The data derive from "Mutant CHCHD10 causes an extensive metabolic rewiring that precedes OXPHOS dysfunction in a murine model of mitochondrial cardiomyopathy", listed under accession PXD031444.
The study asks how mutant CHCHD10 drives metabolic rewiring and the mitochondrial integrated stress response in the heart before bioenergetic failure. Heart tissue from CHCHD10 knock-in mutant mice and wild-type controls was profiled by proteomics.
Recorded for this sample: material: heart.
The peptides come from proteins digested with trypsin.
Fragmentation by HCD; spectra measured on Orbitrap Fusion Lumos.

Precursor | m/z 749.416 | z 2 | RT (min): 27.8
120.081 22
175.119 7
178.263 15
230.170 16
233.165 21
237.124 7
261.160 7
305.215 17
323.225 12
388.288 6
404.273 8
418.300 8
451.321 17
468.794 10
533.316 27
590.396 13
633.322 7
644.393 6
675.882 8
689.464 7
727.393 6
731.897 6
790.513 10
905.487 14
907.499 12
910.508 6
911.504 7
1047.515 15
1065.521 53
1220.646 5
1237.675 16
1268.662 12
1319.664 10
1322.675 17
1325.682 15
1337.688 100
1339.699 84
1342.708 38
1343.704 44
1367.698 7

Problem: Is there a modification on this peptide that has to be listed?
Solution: Yes. Modification list: a TMTpro tag on K10.

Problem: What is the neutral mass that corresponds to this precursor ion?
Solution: In daltons, 1496.817, from (m/z − 1.00728) × 2.

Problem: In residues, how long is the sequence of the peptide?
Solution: It contains 10 residues.

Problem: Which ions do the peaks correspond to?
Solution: y1 +K[TMTpro] = 451.321; y5 2+ = 468.794; y6 2+ +E = 533.316; y8 +GD = 1237.675; y9 2+ +L = 675.882; b2 +FL = 261.160; b9 = 1047.515; y2-NH3 = 590.396; y3-NH3 = 689.464; y4-NH3 = 790.513; y8-NH3 = 1220.646; a2 = 233.165; immonium F = 120.081; tag ion = 305.215

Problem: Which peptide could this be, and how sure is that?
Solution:
* FLGDEETVRK[TMTpro] (prob. 99%)

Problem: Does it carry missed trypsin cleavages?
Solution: Missed cleavage count: 1; located after R9.